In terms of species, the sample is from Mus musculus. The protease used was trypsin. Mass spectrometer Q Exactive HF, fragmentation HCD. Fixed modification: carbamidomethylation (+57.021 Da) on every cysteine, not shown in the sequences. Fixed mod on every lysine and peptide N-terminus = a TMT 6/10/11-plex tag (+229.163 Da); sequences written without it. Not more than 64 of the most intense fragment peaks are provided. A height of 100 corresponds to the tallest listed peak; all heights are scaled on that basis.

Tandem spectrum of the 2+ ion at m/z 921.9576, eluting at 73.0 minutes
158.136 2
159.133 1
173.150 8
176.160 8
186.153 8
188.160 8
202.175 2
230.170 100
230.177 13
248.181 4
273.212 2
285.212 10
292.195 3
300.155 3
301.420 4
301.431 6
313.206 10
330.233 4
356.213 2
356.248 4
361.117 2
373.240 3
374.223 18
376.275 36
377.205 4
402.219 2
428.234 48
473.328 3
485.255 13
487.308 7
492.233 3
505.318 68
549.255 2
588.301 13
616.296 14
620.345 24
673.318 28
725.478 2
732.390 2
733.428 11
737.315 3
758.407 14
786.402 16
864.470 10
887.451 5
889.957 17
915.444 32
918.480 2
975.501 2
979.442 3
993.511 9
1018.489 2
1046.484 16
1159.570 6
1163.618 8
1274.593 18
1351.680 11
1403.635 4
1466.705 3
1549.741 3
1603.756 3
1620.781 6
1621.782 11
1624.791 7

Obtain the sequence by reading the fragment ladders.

The precursor, m/z 921.9576 with charge state 2+, has neutral mass 1841.901 Da.

Take water plus a proton (19.018) as the start and read the y series from the C-terminus:
y1 376.275: +357.257 = K(+229.16)
y2 505.318: +129.043 = E
y3 620.345: +115.027 = D
y4 733.428: +113.083 = L/I
y5 864.470: +131.042 = M
y6 993.511: +129.041 = E
y8 1163.618: +170.107 = maybe A + V, or G + L/I; order not shown
y10 1351.680: +188.062 = maybe G + M, or S + T; order not shown
y11 1466.705: +115.025 = D
Last y ion to MH+: 376.20 = M(+15.99) with the terminal +229.16

From the N-terminus, the b series, with one proton (1.007) as its origin:
b1 377.205: +376.198 = M(+15.99) with the terminal +229.16
b2 492.233: +115.028 = D
b3 549.255: +57.022 = G
b5 737.315: +188.060 = maybe G + M, or S + T; order not shown
b7 979.442: +242.127 = maybe E + L/I; order not shown

From b 549.255, y 1163.618 and the neutral mass: 131.04 = M
From b 737.315, y 1163.618 and the neutral mass: 57.02 = G
From b 737.315, y 993.511 and the neutral mass: 113.09 = L/I

For the matched peptide, M(+15.99)DGMGIEMIDEK, the calculated mass is 1841.898 Da. Caveat: nothing in these steps tells L from I.

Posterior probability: 99%
Identified fragments:
tag ion	230.170
internal-GIE	300.155
internal-DGMG	361.117
y1	376.275
b1	377.205
b2-CH4SO	428.234
b3-CH4SO	485.255
y2-H2O	487.308
b2	492.233
y2	505.318
b3	549.255
b4-CH4SO	616.296
y3	620.345
b5-CH4SO	673.318
y4	733.428
b5	737.315
b6-CH4SO	786.402
y5	864.470
p-CH4SO²⁺	889.957
b7-CH4SO	915.444
y6-H2O	975.501
b7	979.442
y6	993.511
b8-CH4SO	1046.484
b9-CH4SO	1159.570
y8	1163.618
b10-CH4SO	1274.593
y10	1351.680
b11-CH4SO	1403.635
y11	1466.705